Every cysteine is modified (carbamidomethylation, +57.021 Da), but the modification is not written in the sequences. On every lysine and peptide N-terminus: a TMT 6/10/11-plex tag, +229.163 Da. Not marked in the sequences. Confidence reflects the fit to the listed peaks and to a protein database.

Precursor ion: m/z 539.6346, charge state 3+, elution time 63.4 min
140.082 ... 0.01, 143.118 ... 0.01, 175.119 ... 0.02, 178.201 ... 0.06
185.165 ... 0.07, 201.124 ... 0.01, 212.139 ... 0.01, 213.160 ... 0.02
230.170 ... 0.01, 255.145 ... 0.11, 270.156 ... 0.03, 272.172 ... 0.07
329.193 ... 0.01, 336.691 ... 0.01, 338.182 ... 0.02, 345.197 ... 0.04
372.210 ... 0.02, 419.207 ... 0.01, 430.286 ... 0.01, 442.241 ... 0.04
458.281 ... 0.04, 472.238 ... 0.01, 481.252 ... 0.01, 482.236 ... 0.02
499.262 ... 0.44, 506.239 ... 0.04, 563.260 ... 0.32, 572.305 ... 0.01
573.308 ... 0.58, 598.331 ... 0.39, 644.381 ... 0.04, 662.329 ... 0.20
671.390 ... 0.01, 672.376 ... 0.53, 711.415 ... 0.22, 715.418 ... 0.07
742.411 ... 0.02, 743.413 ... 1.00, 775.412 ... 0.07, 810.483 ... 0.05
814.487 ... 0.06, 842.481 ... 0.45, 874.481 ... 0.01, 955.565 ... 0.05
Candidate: DLDVAVLVGSM[Oxidation]PR
Confidence: confident
Next best: none close
Modifications: oxidation on M11; Chemical formula: C67[13C]4H122N17[15N]O22S; Precursor error: +0.8 ppm; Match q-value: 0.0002; Organism: Mus musculus; Order taken from the database: none
Marked peaks:
ion	m/z
y1	175.12
y2	272.17
y3	419.21
y4	506.24
y5	563.26
y6	662.33
y7	775.41
y8	874.48
b1	345.20
b2	458.28
b3	573.31
b4	672.38
b5	743.41
b6	842.48
b7	955.57
y2-NH3	255.15
y4-CH4SO	442.24
y5-CH4SO	499.26
y6-CH4SO	598.33
y7-CH4SO	711.42
y8-CH4SO	810.48
a2	430.29
a4	644.38
a5	715.42
a6	814.49
internal-VL-CO	185.17
internal-VL	213.16
whole tag	230.17

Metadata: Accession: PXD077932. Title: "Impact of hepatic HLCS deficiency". Sample from Mus musculus. Sample conditions: run type: fraction series; material: liver; genotype: Hlcs floxed; time: 24 h fasted; tmt mix: eGFP-injected control and iCre-injected Hlcs liver knockout; fraction: 4. The peptides come from proteins digested with trypsin. Spectra from Orbitrap Fusion Lumos, fragmentation method HCD.